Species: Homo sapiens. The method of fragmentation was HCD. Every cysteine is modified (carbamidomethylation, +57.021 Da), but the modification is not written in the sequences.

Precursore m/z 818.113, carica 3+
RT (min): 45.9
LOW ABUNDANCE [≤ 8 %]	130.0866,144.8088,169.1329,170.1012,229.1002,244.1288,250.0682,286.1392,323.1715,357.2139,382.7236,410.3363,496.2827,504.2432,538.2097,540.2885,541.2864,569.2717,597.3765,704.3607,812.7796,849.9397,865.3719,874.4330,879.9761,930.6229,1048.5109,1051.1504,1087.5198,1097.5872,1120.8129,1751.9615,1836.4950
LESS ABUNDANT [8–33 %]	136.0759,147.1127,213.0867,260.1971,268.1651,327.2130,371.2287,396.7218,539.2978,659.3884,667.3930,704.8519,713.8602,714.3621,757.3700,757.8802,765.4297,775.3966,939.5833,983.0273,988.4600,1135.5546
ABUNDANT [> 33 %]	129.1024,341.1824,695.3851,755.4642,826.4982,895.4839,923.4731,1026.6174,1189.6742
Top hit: LGRPDGVPMPDKYSLAPVAVELK
Chance of being right: 99%
Calculated monoisotopic mass: 2451.3196 Da | Protein: Phosphoglycerate kinase 2 (PGK2, P07205) | Position in protein: 64-86 | Neutral mass: 2451.317 Da | Residues the ladder does not order: L1-R3, P4-D5, G6-V7, P10-D11, P17-A19, V20-E21
Fragment ions: y1 (147.1127) | y2 (260.1971) | y7 (755.4642) | y8 (826.4982) | y9 (939.5833) | y10 (1026.6174) | y11 (1189.6742) | y12^2 (659.3884) | y14^2 (765.4297) | b3 (327.2130) | b5 (539.2978) | b7 (695.3851) | b8^2 (396.7218) | b9 (923.4731) | b11 (1135.5546) | b13^2 (713.8602) | b14^2 (757.3700) | b19^2 (983.0273) | y1-18 (129.1024) | y1-17 (130.0866) | y3-18 (371.2287) | b8-17 (775.3966) | b13-18^2 (704.8519) | a9 (895.4839) | PD internal (213.0867) | PM internal (229.1002) | DK internal (244.1288) | APV internal (268.1651) | PDK internal (341.1824) | PDKY internal (504.2432) | PMPDK internal (569.2717) | PDKYSL internal (704.3607) | Y immonium (136.0759) | b13^2 13C (714.3621)